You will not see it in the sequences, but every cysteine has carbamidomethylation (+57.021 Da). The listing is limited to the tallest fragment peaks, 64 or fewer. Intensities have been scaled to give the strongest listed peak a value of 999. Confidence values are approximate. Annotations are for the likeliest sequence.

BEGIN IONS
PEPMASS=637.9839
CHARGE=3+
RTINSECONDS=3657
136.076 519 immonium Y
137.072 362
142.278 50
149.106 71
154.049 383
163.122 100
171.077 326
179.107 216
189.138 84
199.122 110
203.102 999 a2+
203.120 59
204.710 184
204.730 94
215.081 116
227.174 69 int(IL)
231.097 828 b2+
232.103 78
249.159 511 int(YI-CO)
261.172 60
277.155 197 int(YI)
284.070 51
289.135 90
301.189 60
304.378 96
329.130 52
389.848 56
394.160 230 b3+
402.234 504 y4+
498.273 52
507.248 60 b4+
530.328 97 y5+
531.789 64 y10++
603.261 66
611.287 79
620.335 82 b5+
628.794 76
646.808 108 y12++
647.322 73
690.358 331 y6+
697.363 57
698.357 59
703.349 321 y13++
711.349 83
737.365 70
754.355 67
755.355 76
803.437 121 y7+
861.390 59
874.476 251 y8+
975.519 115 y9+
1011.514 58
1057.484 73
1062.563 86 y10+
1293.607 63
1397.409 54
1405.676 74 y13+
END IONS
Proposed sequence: SE(+14.02)YILDDSTAICKPASK - 90%
Theoretical neutral mass: 1910.9295 Da
Share of listed intensity explained: 60%
Cleavages seen: 11 of 16
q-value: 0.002
Order not fixed by the main ion series: S1-E2, P14-K17

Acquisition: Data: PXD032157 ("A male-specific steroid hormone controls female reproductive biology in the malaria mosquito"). The origin of the sample is Anopheles gambiae str. PEST. The sample: material: female atrium (lower reproductive tract); treatment: mated to unlabelled male; time: 24 hours post-mating; extract: pellet (insoluble fraction). Digested with trypsin. The instrument in this experiment was Q Exactive HF; ions were fragmented by HCD.